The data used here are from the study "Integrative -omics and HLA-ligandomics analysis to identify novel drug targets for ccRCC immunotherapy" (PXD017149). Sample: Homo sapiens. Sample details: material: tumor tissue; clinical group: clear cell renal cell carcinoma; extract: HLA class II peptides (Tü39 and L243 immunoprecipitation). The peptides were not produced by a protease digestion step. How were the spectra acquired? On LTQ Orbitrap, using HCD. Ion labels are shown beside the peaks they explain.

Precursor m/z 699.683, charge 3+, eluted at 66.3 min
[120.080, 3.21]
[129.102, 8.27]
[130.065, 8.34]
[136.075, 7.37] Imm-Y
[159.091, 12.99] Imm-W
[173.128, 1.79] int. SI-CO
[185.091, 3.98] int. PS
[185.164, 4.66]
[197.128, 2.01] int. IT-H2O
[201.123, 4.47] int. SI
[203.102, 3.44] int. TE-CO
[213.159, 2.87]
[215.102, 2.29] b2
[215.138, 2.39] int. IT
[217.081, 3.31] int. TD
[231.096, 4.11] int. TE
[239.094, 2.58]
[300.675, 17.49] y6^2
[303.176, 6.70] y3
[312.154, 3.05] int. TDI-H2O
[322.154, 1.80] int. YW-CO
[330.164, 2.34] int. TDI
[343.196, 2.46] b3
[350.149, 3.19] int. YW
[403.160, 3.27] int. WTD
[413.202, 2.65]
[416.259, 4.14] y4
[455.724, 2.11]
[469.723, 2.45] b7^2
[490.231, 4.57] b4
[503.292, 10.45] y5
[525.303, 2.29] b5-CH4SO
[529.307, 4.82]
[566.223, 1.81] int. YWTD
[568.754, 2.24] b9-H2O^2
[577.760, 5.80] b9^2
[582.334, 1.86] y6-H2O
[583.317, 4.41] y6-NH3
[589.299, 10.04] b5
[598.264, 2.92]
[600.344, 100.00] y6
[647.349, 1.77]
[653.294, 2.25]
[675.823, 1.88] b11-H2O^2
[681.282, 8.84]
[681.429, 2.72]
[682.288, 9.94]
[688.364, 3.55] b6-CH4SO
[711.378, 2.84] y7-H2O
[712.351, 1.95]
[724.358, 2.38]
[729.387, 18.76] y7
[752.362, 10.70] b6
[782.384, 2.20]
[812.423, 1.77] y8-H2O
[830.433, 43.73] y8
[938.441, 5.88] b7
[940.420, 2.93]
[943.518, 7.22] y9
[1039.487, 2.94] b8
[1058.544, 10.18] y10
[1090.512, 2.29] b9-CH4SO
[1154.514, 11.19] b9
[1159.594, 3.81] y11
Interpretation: VDKM[+15.9949]VYWTDITEPSIGRA
Probability correct: 99%
Other possibilities: none
Chemical formula: C93H145N23O30S | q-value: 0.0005 | From protein: Nidogen-1 (NID1, P14543) | Residues: 988-1005 | Protein's organism: Homo sapiens | Neutral mass: 2096.027 Da